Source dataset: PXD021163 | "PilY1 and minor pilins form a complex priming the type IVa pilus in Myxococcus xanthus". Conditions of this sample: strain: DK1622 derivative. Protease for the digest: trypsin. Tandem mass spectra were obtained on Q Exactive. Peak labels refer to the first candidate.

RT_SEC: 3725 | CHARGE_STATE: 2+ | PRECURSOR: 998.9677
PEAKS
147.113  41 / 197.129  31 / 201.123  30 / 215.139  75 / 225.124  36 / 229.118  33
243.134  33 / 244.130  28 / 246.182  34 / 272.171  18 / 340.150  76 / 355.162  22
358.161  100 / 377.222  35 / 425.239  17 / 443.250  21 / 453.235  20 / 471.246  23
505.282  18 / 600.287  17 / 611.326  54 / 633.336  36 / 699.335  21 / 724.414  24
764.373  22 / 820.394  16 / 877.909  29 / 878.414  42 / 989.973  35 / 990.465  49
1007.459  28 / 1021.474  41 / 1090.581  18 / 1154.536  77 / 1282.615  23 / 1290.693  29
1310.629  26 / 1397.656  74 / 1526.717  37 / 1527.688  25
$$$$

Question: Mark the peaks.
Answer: 147.113 = y1, 246.182 = y2, 377.222 = y3, 505.282 = y4, 633.336 = y6, 764.373 = y7, 878.414 = y8, 1007.459 = y9, 1154.536 = y10, 1282.615 = y11, 1397.656 = y12, 699.335 = y12 2+, 1526.717 = y13, 820.394 = y14 2+, 877.909 = y15 2+, 243.134 = b2, 358.161 = b3, 471.246 = b4, 600.287 = b5, 225.124 = b2-H2O, 340.150 = b3-H2O, 453.235 = b4-H2O, 215.139 = a2, 443.250 = a4, 989.973 = parent-H2O 2+, 201.123 = internal ID-CO, 229.118 = internal ID, 244.130 = internal N[Deamidated]K

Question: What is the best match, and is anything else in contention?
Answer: EIDLEN[Deamidated]KFENMGAQMVK
Confidence: high

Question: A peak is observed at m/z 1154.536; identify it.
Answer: The peak at m/z 1154.536 is the ion y10, which here means the last 10 residues (FENMGAQMVK), charge 1+.

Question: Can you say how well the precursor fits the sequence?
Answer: The calculated value is m/z 998.9714, and the resulting error is -3.7 ppm.

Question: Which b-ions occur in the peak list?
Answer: b2, b3, b4 and b5.